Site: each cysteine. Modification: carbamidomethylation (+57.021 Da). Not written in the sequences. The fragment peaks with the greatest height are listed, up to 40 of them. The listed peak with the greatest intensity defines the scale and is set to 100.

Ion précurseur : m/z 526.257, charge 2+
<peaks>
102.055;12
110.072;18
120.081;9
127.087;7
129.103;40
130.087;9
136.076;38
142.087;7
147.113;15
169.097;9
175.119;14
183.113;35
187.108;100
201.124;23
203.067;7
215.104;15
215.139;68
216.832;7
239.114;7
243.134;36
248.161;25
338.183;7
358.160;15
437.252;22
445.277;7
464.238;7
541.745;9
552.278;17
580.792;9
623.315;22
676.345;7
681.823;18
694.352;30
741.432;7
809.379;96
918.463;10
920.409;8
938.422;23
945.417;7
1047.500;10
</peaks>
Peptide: LEDAADVYR (prob. 0.99)
Modified residues: none
Elemental formula: C45H70N12O17
Calculated monoisotopic mass: 1050.4982 Da
Intensity explained: 64%
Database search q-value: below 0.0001
Protein: N-alpha-acetyltransferase 15, NatA auxiliary subunit (Naa15, Q80UM3)
Protein's organism: Mus musculus
Observed mass: 1050.499 Da
Residues whose order the peaks leave open: none
Fragment assignments:
187.108 → int. DV-28
809.379 → y7
215.139 → a2
136.076 → imm Y
243.134 → b2
694.352 → y6
938.422 → y8
437.252 → y3
623.315 → y5
552.278 → y4
215.104 → int. DV
358.160 → b3
175.119 → y1
102.055 → imm E
920.409 → y8-18
676.345 → y6-18
338.183 → y2

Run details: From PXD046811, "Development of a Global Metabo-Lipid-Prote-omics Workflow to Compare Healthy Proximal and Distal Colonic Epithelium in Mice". The sample under study is from Mus musculus. Experimental condition: genotype: wild type; health: healthy. Protease: trypsin. Fragmentation by HCD; spectra measured on Q Exactive HF-X.